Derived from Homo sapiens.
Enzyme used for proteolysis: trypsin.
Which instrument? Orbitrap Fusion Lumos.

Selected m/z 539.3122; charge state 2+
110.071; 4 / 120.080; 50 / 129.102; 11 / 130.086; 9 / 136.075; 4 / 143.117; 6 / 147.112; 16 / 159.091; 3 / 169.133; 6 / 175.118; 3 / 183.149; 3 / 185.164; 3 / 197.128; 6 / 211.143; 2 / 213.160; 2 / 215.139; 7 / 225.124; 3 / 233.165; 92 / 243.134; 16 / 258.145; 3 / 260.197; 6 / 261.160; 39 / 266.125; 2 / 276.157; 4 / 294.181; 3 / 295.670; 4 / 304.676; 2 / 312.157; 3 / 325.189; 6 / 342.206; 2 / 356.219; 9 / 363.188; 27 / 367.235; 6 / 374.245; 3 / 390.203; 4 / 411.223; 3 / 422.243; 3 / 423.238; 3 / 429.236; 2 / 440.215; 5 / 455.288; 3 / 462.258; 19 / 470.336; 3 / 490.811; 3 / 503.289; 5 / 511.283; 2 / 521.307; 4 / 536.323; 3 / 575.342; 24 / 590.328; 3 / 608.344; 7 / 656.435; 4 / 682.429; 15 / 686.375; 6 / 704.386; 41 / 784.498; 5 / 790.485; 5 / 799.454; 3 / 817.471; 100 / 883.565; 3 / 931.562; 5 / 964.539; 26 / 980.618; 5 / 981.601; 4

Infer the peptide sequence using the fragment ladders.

The precursor ion at m/z 539.3122 carries charge 2+, so its neutral mass is 1076.610 Da.

y series, C-terminal end first, starting from the mass of water plus a proton (19.018):
y1 147.112: +128.094 = K
y2 276.157: +129.045 = E
y3 363.188: +87.031 = S
y4 462.258: +99.070 = V
y5 575.342: +113.084 = L/I
y6 704.386: +129.044 = E
y7 817.471: +113.085 = L/I
y8 964.539: +147.068 = F
Subtracting the last y ion from MH+: 113.08 = L/I

The b ladder begins at 1.007 (a proton) and is read from the N-terminus:
b2 261.160: +260.153 = a gap consistent with F + L/I
b3 374.245: +113.085 = L/I
b4 503.289: +129.044 = E

LFLEIVSEK is the matched peptide, and its calculated mass is 1076.612 Da. These steps cannot tell L from I.

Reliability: 99%
Assigned peaks: 817.471: y7, 233.165: a2, 120.080: F immonium, 704.386: y6, 261.160: b2, 363.188: y3, 964.539: y8, 575.342: y5, 462.258: y4, 147.112: y1, 243.134: internal LE, 129.102: y1-H2O, 356.219: internal LEI, 130.086: y1-NH3, 215.139: internal LE-CO, 686.375: y6-H2O, 503.289: b4, 276.157: y2, 390.203: internal FLE, 185.164: internal IV-CO, 374.245: b3, 258.145: y2-H2O, 225.124: internal LE-H2O, 455.288: internal LEIV, 799.454: y7-H2O, 213.160: internal IV, 342.206: internal EIV, 429.236: internal EIVS